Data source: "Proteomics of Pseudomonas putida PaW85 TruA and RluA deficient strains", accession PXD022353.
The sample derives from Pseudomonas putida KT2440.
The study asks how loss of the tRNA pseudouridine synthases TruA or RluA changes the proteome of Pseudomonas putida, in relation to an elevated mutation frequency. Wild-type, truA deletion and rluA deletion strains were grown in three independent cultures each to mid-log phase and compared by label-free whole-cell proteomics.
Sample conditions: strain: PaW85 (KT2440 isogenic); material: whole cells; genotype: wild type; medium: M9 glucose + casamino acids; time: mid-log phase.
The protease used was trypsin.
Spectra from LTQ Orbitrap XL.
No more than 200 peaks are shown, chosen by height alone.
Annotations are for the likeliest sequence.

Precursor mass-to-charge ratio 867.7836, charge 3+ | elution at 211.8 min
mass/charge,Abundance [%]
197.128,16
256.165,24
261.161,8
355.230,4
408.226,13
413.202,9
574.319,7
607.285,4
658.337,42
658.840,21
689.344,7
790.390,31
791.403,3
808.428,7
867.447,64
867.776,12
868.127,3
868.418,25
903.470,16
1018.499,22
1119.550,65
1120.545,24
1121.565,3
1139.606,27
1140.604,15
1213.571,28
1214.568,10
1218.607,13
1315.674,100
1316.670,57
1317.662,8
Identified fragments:
- 197.128: PV internal
- 256.165: b3
- 355.230: b4
- 413.202: PVTD internal
- 574.319: y5
- 658.337: y12 2+
- 658.840: y12 2+ iso1
- 689.344: y6
- 790.390: y7
- 867.776: prec 3+
- 903.470: y8
- 1018.499: y9
- 1119.550: y10
- 1120.545: y10 iso1
- 1139.606: b11
- 1140.604: b11 iso1
- 1218.607: y11
- 1315.674: y12
- 1316.670: y12 iso1
- 1317.662: y12 iso2
Putative peptide: AALVQQLTEQGFPVTDLTDNELAK, probable
PTMs: none; Formula: C114H185N29O40; Theoretical neutral mass: 2600.3334 Da; Intensity explained: 75%; Cleavages seen: 11 of 23; Species: Pseudomonas putida; Observed mass: 2600.329 Da; Order taken from the database: A1-L3, Q5-G11, N20-K24